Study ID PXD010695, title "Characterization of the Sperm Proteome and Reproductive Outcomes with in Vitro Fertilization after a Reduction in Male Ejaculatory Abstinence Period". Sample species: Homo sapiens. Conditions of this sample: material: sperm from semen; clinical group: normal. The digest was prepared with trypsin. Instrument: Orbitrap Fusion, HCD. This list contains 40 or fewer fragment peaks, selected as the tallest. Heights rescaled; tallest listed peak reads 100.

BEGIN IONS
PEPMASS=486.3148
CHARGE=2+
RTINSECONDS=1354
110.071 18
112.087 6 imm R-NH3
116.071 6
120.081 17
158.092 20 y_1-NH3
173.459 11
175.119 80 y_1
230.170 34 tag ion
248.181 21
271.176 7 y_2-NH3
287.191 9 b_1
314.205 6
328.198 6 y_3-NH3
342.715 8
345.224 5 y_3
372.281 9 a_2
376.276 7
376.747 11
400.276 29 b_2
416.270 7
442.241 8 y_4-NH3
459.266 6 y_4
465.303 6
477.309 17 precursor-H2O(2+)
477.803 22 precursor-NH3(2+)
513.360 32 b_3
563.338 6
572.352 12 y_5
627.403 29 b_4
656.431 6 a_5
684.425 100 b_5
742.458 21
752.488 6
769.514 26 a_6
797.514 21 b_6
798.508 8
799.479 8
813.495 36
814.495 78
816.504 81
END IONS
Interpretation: (tmt)-GLLNGIR (99%)
Modified residues: a TMT 6/10/11-plex tag on the N-terminus
Formula: C40[13C]4H79N12[15N]O11
Mass error: +2.5 ppm
Backbone bonds with an ion: 6 of 6
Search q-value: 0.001
Protein's organism: Homo sapiens
Precursor neutral mass: 970.615 Da